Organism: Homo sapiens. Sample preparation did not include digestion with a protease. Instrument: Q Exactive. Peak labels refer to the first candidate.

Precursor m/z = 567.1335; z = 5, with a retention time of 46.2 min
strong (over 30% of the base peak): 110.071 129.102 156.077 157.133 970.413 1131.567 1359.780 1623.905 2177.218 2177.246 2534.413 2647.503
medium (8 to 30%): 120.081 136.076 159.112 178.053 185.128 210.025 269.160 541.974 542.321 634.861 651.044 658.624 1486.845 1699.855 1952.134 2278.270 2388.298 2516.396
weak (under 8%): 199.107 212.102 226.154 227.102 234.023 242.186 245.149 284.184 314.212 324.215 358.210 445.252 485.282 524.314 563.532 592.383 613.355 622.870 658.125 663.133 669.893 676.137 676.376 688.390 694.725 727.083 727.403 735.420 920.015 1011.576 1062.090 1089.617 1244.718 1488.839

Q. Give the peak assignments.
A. y1 +H 156.077, y2 +L 269.160, y10 1244.718, y10++ 622.870, y12 +EI 1486.845, y13 +H 1623.905, y13+++ 541.974, y15+++ +TL 613.355, y16+++ +L 651.044, y18 +PE 2177.218, y19 +T 2278.270, y21 +KQ 2534.413, y22 +I 2647.503, y23++ +A 1359.780, b2 +IA 185.128, y12-NH3++ 735.420, y20-H2O 2388.298, y21-H2O 2516.396, a2 157.133, prec-H2O^5 563.532, int(TP) 199.107, int(PK) 226.154, int(PE) 227.102, int(IK) 242.186, int(KQT) 358.210, Imm-H 110.071

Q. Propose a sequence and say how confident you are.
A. IAIKQTPELTLHEIVC[Carbamidomethyl]PKKLHILH - confident

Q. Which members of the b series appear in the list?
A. b2.

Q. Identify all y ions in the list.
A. y1, y2, y10, y12, y13, y15, y16, y18, y19, y21, y22 and y23.